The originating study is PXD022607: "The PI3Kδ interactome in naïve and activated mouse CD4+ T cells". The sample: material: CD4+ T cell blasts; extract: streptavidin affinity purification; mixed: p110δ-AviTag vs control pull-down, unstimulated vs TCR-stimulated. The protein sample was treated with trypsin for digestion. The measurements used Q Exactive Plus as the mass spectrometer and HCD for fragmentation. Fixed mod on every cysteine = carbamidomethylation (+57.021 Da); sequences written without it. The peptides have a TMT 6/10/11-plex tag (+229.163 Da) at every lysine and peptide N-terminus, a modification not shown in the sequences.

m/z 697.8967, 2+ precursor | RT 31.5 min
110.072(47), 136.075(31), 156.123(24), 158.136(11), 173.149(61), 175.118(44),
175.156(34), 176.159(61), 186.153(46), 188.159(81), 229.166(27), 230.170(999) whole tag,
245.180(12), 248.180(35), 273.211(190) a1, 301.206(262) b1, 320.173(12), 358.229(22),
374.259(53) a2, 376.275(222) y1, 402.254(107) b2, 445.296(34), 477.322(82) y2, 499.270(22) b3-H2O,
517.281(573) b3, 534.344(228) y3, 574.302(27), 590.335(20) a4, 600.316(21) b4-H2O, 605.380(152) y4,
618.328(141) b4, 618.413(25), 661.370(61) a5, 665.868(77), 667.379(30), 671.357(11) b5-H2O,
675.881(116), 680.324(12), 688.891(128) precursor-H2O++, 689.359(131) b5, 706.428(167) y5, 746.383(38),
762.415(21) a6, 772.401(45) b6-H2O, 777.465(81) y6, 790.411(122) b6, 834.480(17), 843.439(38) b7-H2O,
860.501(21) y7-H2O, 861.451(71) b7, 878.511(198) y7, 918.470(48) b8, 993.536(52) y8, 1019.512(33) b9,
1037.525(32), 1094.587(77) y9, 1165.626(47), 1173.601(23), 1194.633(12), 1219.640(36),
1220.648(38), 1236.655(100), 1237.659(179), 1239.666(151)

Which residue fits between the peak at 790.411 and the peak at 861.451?
The residue matching the gap of 71.040 is alanine (A), residue mass 71.037.

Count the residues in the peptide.
10 residues long.

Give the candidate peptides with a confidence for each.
{"ATDTATAGTK": "99%"}

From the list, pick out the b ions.
b1, b2, b3, b4, b5, b6, b7, b8 and b9.

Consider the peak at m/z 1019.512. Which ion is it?
m/z 1019.512: b9, the first 9 residues (ATDTATAGT), charge 1+.

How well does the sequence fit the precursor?
Referenced to the computed m/z of 697.8982, the error is -2.2 ppm.

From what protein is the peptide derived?
Zinc finger CCCH domain-containing protein 18 (Zc3h18, Q0P678), residues 904 to 913.